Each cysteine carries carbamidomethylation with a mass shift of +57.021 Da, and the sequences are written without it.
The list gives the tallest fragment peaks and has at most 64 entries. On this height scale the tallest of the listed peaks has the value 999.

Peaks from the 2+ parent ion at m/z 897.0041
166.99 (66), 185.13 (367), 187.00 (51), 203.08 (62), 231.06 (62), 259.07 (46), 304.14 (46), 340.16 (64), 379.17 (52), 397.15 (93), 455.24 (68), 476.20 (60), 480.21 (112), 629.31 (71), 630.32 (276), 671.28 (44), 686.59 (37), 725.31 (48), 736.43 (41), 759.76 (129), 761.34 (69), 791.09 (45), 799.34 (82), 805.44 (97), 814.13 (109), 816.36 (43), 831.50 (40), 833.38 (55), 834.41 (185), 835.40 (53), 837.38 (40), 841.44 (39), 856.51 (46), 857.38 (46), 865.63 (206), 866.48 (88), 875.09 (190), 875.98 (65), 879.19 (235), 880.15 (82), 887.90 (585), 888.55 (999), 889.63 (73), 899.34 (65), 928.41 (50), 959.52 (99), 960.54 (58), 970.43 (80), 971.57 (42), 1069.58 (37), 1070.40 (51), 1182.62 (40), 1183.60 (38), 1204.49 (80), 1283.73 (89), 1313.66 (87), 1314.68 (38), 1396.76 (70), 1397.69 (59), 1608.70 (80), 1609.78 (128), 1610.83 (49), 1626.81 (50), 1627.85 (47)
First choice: R(+10)TEITIVK(+8)PQESAHR(+10) (0.99)
PTMs: a heavy SILAC label on R1, a heavy SILAC label on K8 and a heavy SILAC label on R15
Molecular formula: C57[13C]18H129N15[15N]10O24
Error: -0.7 ppm
Bond coverage: 9 of 14
Protein match: Septin-9 (SEPTIN9, Q9UHD8)
Position in protein: 149-163
Measured neutral mass: 1791.994 Da
Order not shown by the fragments: T2-E3, P9-E11, S12-H14
Marked peaks: 166.99 -> y1-H2O, 185.13 -> y1, 304.14 -> y2-H2O, 379.17 -> b3-H2O, 397.15 -> b3, 480.21 -> y4, 805.44 -> b7-H2O, 814.13 -> y14(2+), 816.36 -> y7-H2O, 834.41 -> y7, 835.40 -> y7 13C, 887.90 -> prec-H2O(2+), 959.52 -> b8, 960.54 -> b8 13C, 970.43 -> y8, 971.57 -> y8 13C, 1069.58 -> y9, 1182.62 -> y10, 1283.73 -> y11, 1313.66 -> b11, 1314.68 -> b11 13C, 1396.76 -> y12, 1397.69 -> y12 13C, 1609.78 -> y14-NH3, 1610.83 -> y14-NH3 13C, 1626.81 -> y14, 1627.85 -> y14 13C

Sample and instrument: Organism of origin: Homo sapiens. The peptides were measured on Orbitrap Fusion. MS2 resolution: low (0.5 m/z tolerance).